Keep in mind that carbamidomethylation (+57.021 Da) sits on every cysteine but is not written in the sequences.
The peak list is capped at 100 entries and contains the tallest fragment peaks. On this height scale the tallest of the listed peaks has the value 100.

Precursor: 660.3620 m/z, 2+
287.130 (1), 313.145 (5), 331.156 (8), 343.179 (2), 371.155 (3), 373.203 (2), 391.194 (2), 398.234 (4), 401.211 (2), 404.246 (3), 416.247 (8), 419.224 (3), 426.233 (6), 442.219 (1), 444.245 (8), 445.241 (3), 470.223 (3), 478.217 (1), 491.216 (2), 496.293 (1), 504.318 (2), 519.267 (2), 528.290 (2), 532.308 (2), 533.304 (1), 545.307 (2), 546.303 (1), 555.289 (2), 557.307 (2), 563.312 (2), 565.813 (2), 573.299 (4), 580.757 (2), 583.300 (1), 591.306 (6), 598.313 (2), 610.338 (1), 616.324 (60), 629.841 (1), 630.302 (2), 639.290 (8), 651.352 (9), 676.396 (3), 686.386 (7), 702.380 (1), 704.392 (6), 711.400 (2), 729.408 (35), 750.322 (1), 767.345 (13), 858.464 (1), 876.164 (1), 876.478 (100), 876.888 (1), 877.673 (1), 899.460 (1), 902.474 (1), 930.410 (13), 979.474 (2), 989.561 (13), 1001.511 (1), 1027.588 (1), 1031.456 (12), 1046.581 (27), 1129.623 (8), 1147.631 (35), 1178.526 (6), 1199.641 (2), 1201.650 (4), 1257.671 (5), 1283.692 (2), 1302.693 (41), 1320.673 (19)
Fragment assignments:
ion	m/z
y(8)	876.478
y(6)	616.324
y(7)	729.408
y(11)	1147.631
y(10)	1046.581
y(9)	989.561
prec-H2O++	651.352
y(11)-H2O	1129.623
b(5)	444.245
b(4)	331.156
a(5)	416.247
b(7)-H2O	686.386
b(5)-H2O	426.233
b(6)	591.306
b(7)	704.392
b(4)-H2O	313.145
b(6)-H2O	573.299
y(12)-NH3	1201.650
y(4)	404.246
int. PDSAV	470.223
int. PDSA	371.155
int. TGIF	419.224
a(7)	676.396
y(6)-H2O	598.313
y(7)-H2O	711.400
y(5)	519.267
y(11)-NH3++	565.813
a(6)	563.312
y(8)-H2O	858.464
Sequence: TATGIFLPDSAVK (prob. 99%)
Mods: none
Formula: C60H98N14O19
Matched intensity: 68%
Cleavages seen: 8 of 12
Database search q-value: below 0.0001
From protein: 20 kDa chaperonin, chloroplastic (PDIGIT_LOCUS1107, A0A9W4XGW3)
Protein positions: 28-40
Neutral mass: 1318.709 Da
Apparently also in the isolation window: AAFTYQFDAMR [z=2] - b(4) 391.194, y(5) 639.290, y(6) 767.345, y(7) 930.410, y(8) 1031.456, y(9) 1178.526

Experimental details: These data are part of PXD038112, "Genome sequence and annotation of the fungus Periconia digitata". Sample origin: Periconia digitata. Recorded for this sample: strain: Y3 (CNCM I-4278); material: mycelium. The sample was digested using trypsin. Source instrument: timsTOF Pro.